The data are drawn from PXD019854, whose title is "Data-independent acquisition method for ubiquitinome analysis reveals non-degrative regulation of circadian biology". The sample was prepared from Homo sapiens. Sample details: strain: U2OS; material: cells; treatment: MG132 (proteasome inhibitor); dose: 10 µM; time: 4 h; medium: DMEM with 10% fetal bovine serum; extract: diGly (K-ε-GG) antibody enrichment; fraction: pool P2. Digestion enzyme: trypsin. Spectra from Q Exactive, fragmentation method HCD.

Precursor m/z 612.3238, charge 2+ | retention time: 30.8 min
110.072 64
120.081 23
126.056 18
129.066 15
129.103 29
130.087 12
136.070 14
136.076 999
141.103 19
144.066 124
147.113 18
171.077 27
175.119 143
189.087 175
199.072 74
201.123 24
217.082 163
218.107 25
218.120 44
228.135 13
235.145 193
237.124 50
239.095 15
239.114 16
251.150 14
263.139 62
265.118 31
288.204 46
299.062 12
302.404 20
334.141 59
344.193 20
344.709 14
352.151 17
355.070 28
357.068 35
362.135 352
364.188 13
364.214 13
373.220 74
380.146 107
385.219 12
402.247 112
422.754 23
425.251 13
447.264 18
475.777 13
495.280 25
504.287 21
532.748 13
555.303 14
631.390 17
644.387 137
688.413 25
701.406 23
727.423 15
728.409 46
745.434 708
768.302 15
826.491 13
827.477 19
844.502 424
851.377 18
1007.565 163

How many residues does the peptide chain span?
Number of residues: 9.

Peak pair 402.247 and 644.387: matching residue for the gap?
For a gap of 242.140, the match is lysine (K) with a diglycine remnant of ubiquitin, with residue mass 242.138.

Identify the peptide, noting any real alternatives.
DTYVTK[GG]NLR, probability 99%

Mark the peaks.
175.119 = y1 | 288.204 = y2 | 402.247 = y3 | 644.387 = y4 | 745.434 = y5 | 373.220 = y5^2+ | 844.502 = y6 | 422.754 = y6^2+ | 1007.565 = y7 | 504.287 = y7^2+ | 217.082 = b2 | 380.146 = b3 | 385.219 = y3-NH3 | 727.423 = y5-H2O | 728.409 = y5-NH3 | 364.214 = y5-H2O^2+ | 826.491 = y6-H2O | 827.477 = y6-NH3 | 495.280 = y7-H2O^2+ | 199.072 = b2-H2O | 362.135 = b3-H2O | 189.087 = a2 | 352.151 = a3 | 201.123 = int VT | 228.135 = int NL | 235.145 = int YV-CO | 237.124 = int TY-CO | 263.139 = int YV | 265.118 = int TY | 344.193 = int TK[GG] | 364.188 = int TYV | 136.076 = imm Y

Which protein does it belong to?
Hormonally up-regulated neu tumor-associated kinase (HUNK, P57058), residues 101 to 109.

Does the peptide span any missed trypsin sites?
None were missed.